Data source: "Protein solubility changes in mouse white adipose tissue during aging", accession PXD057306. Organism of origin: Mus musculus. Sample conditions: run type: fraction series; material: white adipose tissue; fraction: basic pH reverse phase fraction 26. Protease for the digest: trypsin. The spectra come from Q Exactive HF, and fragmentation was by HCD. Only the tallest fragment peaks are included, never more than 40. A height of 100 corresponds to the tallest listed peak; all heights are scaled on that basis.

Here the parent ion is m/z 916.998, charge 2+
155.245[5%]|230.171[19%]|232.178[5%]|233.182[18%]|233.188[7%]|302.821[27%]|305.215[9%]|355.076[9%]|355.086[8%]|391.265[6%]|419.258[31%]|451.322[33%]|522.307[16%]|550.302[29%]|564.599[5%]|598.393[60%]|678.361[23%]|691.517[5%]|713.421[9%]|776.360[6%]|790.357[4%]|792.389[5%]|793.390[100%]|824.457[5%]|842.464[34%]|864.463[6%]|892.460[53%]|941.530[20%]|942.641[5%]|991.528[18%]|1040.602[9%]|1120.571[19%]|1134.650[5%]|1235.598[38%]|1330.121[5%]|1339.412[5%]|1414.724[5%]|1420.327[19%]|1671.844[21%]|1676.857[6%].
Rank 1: [TMTpro]-NMQDVVEDFK[TMTpro], 0.99
Elemental formula: C68[13C]14H131N15[15N]4O25S | Calculated mass: 1831.9635 Da | Cleavages seen: 9 of 9 | Taxon: Mus musculus | Neutral mass: 1831.981 Da
Peak identities: intact tag at 305.215; a1 at 391.265; b1 at 419.258; y1 at 451.322; a2 at 522.307; b2 at 550.302; y2 at 598.393; b3 at 678.361; y3 at 713.421; b4-NH3 at 776.360; b4 at 793.390; y4-H2O at 824.457; y4 at 842.464; a5 at 864.463; b5 at 892.460; y5 at 941.530; b6 at 991.528; y6 at 1040.602; b7 at 1120.571; b8 at 1235.598; y9 at 1414.724